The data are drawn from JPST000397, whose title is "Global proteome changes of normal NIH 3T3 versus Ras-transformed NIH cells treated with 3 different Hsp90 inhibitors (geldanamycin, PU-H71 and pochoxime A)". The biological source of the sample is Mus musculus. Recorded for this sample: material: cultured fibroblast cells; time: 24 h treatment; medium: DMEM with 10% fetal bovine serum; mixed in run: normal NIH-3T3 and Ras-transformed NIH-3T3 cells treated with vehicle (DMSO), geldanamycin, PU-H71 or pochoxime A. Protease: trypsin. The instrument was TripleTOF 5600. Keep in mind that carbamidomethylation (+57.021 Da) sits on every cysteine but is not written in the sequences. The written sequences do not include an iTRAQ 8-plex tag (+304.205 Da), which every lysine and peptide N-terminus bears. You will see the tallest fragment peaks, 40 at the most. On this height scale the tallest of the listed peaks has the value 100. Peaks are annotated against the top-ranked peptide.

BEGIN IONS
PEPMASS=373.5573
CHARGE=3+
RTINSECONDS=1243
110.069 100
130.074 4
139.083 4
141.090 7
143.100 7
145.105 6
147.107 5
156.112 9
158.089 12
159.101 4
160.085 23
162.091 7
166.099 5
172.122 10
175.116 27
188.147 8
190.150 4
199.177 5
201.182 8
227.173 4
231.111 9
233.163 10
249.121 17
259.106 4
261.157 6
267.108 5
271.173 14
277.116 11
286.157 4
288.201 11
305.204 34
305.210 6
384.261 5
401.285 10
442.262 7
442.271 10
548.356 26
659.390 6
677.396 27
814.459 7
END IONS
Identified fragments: y1 +R (175.116); y2 +L (288.201); y4 +GP (442.271); y5^2+ +E (286.157); b2 +RS (548.356); b3 +E (677.396); y1-NH3 (158.089); y2-NH3 (271.173); b3-H2O (659.390); cleaved tag (305.210)
Leading candidate: RSEGPLR
How sure: weak
Not ruled out: RESGPLR (weak)
Another sequence also explains some of the peaks.